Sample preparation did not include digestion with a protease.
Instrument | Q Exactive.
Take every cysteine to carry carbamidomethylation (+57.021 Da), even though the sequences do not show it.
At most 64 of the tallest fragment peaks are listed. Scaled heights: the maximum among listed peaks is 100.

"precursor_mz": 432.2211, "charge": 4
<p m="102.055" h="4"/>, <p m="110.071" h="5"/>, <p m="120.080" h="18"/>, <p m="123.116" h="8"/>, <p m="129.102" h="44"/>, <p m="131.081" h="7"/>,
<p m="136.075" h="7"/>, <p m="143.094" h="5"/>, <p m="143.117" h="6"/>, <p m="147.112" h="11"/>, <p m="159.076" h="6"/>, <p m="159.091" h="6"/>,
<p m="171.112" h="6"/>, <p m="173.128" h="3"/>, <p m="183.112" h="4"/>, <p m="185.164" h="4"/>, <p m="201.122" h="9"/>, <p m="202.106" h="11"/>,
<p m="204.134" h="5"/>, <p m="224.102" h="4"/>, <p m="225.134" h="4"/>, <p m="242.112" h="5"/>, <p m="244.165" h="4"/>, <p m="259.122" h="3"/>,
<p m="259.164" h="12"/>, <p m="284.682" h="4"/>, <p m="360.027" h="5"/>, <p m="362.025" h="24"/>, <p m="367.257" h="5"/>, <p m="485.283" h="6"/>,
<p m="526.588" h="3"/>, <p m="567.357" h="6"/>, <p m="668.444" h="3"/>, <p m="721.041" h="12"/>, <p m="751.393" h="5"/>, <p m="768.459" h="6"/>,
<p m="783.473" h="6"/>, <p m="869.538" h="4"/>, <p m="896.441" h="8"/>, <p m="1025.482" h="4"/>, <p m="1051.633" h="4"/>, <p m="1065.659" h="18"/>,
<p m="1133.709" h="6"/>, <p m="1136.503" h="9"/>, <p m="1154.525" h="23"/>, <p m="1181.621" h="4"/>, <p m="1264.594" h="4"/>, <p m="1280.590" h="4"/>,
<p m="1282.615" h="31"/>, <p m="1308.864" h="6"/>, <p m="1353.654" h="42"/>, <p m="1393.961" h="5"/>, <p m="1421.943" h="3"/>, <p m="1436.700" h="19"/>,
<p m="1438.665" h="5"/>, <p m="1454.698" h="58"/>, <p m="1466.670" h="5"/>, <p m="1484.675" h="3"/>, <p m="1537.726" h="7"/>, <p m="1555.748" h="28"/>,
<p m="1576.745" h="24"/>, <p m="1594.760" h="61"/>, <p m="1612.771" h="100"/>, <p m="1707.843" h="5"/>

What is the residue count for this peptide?
It has 14 residues.

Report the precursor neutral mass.
Taking the proton mass 1.00728 off the m/z and then multiplying by 4 gives 1724.855 Da.

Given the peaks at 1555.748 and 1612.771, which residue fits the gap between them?
The gap equals 57.023 and corresponds to glycine (G), which has a residue mass of 57.021.

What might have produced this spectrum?
LGTTAKEEMERFWK (0.99)

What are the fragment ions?
mz,ion
147.11,y1
896.44,y6
1025.48,y7
1154.53,y8
1282.62,y9
1353.65,y10
1454.70,y11
1555.75,y12
1612.77,y13
171.11,b2
129.10,y1-H2O
1136.50,y8-H2O
1436.70,y11-H2O
1537.73,y12-H2O
1594.76,y13-H2O
143.12,a2
244.17,a3
131.08,internal GT-CO
159.08,internal GT
102.06,immonium E
120.08,immonium F
159.09,immonium W

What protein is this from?
Succinate dehydrogenase cytochrome b560 subunit, mitochondrial (Sdhc, Q9CZB0), residues 30 to 43.